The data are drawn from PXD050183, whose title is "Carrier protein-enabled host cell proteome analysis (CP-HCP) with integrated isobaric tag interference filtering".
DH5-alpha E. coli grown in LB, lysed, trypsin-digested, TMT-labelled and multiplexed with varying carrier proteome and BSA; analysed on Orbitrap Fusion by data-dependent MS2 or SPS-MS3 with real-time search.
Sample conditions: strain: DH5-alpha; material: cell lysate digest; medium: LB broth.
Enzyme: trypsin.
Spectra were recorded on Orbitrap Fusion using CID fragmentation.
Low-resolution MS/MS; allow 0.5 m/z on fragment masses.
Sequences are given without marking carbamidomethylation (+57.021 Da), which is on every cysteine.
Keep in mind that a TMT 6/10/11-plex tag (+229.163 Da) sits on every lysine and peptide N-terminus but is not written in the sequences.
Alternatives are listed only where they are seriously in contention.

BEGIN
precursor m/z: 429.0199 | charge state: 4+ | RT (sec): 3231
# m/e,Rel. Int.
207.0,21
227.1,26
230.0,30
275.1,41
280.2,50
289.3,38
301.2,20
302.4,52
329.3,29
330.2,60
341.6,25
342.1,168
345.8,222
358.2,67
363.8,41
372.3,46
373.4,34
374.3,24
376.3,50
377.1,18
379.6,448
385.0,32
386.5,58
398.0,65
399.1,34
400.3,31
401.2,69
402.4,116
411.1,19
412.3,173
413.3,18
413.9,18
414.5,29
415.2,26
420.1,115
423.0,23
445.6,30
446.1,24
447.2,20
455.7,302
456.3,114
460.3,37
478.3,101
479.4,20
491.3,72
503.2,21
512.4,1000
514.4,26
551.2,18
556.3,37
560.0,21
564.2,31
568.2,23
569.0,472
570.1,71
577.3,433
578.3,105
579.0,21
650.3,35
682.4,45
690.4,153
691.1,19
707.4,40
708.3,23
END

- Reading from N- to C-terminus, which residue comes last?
  K = lysine.

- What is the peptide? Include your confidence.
  FTVLISPHVNK
Conf.: 99%

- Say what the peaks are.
  376.3 y1
412.3 y5^2
455.7 y6^2
512.4 y7^2
342.1 y7^3
569.0 y8^2
379.6 y8^3
478.3 b2
577.3 b3
690.4 b4
345.8 b4^2
402.4 b5^2
479.4 b2 M+1
578.3 b3 M+1

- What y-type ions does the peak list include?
  y1, y5, y6, y7 and y8.

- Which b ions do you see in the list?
  b2, b3, b4 and b5.